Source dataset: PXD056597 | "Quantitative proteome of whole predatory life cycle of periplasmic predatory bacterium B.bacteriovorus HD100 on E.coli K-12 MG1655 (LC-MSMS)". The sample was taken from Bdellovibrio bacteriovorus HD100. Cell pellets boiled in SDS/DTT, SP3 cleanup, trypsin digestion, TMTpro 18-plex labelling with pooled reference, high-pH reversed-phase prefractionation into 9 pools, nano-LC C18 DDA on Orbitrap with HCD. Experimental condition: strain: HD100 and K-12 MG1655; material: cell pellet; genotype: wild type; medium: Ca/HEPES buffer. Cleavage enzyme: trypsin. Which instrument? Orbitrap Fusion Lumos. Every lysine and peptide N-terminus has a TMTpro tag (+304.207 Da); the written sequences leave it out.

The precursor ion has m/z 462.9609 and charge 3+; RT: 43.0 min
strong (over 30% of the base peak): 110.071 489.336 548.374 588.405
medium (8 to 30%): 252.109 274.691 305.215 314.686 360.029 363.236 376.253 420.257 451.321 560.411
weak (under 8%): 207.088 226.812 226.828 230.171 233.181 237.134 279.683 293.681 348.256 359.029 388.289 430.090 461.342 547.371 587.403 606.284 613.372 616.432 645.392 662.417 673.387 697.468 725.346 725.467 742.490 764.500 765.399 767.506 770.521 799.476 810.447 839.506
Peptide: ALVHNPK (prob. 99%)
Calculated monoisotopic mass: 1385.8640 Da
Bonds covered: 6 of 6
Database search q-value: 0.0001
Source protein: Putative ATP-binding component of a transport system (yadG, Q6ML88)
Measured neutral mass: 1385.861 Da
Labelled peaks: 110.07 immonium H | 237.13 VH internal | 252.11 HN internal | 274.69 y2^2 | 305.22 cleaved tag | 348.26 a1 | 363.24 b4^2 | 376.25 b1 | 420.26 b5^2 | 451.32 y1 | 461.34 a2 | 489.34 b2 | 548.37 y2 | 560.41 a3 | 588.41 b3 | 645.39 y3-NH3 | 662.42 y3 | 697.47 a4 | 725.47 b4 | 799.48 y4 | 839.51 b5